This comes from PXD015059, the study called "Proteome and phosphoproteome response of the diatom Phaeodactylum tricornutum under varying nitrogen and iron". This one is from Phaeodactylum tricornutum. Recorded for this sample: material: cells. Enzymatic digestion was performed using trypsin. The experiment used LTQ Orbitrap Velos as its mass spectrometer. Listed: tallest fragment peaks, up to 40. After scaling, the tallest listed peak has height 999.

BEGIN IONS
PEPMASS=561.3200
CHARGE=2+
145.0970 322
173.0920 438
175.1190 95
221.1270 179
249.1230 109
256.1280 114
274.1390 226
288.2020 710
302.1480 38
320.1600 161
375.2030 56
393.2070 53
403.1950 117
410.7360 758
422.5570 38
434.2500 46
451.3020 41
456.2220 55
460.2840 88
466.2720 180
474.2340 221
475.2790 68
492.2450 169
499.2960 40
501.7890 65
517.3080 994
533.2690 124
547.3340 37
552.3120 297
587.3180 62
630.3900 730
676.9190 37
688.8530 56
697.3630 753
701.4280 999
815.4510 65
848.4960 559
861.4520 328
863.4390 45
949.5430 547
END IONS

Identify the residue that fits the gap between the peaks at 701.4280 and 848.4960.
The peaks are 147.0680 apart, matching phenylalanine (F) with residue mass 147.0684.

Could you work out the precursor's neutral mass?
Evaluating 2 × (m/z − 1.00728) gives 1120.625 Da.

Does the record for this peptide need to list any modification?
Negative.

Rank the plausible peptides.
TATFAIGTLAR
Estimated probability: 0.99

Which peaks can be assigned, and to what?
175.1190 is y1 | 460.2840 is y4 | 517.3080 is y5 | 630.3900 is y6 | 701.4280 is y7 | 848.4960 is y8 | 949.5430 is y9 | 475.2790 is y9 2+ | 173.0920 is b2 | 274.1390 is b3 | 492.2450 is b5 | 499.2960 is y5-H2O | 466.2720 is y9-H2O 2+ | 501.7890 is y10-H2O 2+ | 256.1280 is b3-H2O | 403.1950 is b4-H2O | 474.2340 is b5-H2O | 587.3180 is b6-H2O | 145.0970 is a2 | 552.3120 is parent-H2O 2+ | 221.1270 is int TF-CO | 249.1230 is int TF | 302.1480 is int ATF-H2O | 320.1600 is int ATF

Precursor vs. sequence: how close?
The m/z should be 561.3193 in theory, so the error is +1.2 ppm.